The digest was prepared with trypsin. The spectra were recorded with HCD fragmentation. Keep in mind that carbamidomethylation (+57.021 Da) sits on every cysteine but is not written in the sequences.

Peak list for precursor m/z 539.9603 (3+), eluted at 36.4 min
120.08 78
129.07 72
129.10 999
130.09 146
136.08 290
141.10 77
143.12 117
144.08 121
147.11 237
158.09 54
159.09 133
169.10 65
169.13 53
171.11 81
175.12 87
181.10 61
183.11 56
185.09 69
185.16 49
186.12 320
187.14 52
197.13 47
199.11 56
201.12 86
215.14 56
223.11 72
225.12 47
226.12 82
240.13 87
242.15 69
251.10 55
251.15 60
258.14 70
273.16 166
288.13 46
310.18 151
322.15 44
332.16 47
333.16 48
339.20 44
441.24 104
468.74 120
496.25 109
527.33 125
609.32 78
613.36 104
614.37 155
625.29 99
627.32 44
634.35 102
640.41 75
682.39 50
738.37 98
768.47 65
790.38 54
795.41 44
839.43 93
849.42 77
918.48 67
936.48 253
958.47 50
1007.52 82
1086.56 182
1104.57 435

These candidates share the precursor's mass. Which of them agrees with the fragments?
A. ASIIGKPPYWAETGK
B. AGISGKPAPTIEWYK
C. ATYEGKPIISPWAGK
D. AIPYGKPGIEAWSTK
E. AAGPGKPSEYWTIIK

Choice B, AGISGKPAPTIEWYK. Looking at matched b and y ions, we get 1 for A, 13 for B, 1 for C, 1 for D and 4 for E.

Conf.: very high
What each peak is: y1 = 147.11; y2 = 310.18; y3 = 496.25; y4 = 625.29; y5 = 738.37; y6 = 839.43; y7 = 936.48; y7 2+ = 468.74; y8 = 1007.52; y9 = 1104.57; b2 = 129.07; b3 = 242.15; b8 = 682.39; y1-H2O = 129.10; y1-NH3 = 130.09; y7-H2O = 918.48; y9-H2O = 1086.56; GIS-H2O internal = 240.13; GIS internal = 258.14; SGK internal = 273.16; PAPTIE internal = 609.32; imm Y = 136.08; imm W = 159.09